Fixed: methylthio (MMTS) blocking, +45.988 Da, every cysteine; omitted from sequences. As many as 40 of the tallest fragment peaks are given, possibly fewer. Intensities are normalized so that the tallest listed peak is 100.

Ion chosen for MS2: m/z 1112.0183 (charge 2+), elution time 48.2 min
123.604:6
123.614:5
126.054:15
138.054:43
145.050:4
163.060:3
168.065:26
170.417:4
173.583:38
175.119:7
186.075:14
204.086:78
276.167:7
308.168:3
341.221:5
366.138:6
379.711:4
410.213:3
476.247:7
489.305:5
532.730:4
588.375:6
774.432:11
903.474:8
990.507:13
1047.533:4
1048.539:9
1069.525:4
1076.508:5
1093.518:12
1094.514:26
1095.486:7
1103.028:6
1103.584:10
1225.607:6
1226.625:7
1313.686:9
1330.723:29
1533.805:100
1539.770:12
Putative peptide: LN(+892.32)LSEGEVAATVK 90%
PTMs: an N-glycan of composition HexNAc2Hex3 on N2
Molecular formula: C91H155N17O46
Calculated mass: 2222.0312 Da
Share of listed intensity explained: 62%
Bond coverage: 6 of 12
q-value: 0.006
Protein: Ectonucleotide pyrophosphatase/phosphodiesterase family member 3 (Enpp3, Q6DYE8)
Protein positions: 593-605
Organism: Mus musculus
Measured neutral mass: 2222.022 Da
Fragment ions: 489.31 -> y5 | 588.38 -> y6 +V | 774.43 -> y8 +GE | 903.47 -> y9 +E | 990.51 -> y10 +S | 1103.58 -> y11 +L | 341.22 -> b3 +LNL | 138.05 -> HexNAc fragment | 168.07 -> HexNAc-2H2O | 186.08 -> HexNAc-H2O | 204.09 -> HexNAc | 366.14 -> HexHexNAc | 1330.72 -> Y0 | 1533.81 -> Y1

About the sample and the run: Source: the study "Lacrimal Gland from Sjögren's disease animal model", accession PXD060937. The sample analysed here came from Mus musculus. Sample conditions: material: lacrimal gland; strain: NOR/LtJ (NOD-derived); health: Sjögren's disease model (dry eye); time: 38 weeks of age; extract: urea lysate, S-Trap tryptic digest. Protein cleavage by trypsin. Instrument used: Orbitrap Fusion ETD. Fragmentation used: HCD.